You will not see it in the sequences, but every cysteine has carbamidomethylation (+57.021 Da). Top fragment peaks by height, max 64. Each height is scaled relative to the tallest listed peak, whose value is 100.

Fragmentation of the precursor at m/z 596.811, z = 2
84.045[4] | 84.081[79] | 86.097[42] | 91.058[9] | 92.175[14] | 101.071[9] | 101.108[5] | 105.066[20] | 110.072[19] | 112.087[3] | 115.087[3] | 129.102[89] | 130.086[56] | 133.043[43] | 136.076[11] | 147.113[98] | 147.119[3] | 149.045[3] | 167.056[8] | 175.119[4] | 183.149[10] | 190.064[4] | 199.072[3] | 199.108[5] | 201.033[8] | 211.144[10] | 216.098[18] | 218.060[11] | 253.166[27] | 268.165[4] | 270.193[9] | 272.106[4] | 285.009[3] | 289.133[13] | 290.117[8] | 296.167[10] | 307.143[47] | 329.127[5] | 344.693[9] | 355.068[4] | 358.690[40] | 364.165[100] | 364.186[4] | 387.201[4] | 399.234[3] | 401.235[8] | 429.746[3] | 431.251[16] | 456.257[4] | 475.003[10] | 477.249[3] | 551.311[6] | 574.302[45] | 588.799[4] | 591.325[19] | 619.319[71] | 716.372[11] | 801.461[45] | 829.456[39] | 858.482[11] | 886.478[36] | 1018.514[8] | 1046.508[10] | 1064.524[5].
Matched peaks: immonium E-H2O at 84.045, immonium K-NH3 at 84.081, immonium L/I at 86.097, immonium K at 101.108, immonium R-NH3 at 112.087, y1-H2O at 129.102, y1-NH3 at 130.086, immonium C(cam) at 133.043, immonium Y at 136.076, y1 at 147.113, internal PI-CO at 183.149, internal GC-CO at 190.064, internal PI at 211.144, internal GC at 218.060, b2-NH3 at 253.166, internal PIG at 268.165, b2 at 270.193, y2-H2O at 289.133, y2-NH3 at 290.117, y2 at 307.143, b6 2+ at 358.690, y3 at 364.165, b3 at 399.234, b4 at 456.257, y4 at 477.249, y5 at 574.302, a5 at 591.325, b5 at 619.319, b6 at 716.372, a7 at 801.461, b7 at 829.456, a8 at 858.482, b8 at 886.478, a9 at 1018.514, b9 at 1046.508
Candidates:
1. IREGYPIGCK (prob. 99%)
Chemical formula: C52H85N15O15S
Theoretical neutral mass: 1191.6070 Da
Share of listed intensity explained: 82%
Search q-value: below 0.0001
Protein: Large ribosomal subunit protein uL5 (rplE, B6EPT7)
Position in protein: 79-88
Species: Aliivibrio salmonicida
Observed mass: 1191.607 Da

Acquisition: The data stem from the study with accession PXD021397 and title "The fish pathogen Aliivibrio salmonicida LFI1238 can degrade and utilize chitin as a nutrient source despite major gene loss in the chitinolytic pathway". Sample organism: Aliivibrio salmonicida LFI1238. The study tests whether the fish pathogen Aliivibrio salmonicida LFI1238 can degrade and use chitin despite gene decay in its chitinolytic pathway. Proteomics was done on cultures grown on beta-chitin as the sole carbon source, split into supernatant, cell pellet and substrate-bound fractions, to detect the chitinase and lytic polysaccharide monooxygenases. Protease for the digest: trypsin. The instrument was Q Exactive, and the fragmentation method was HCD.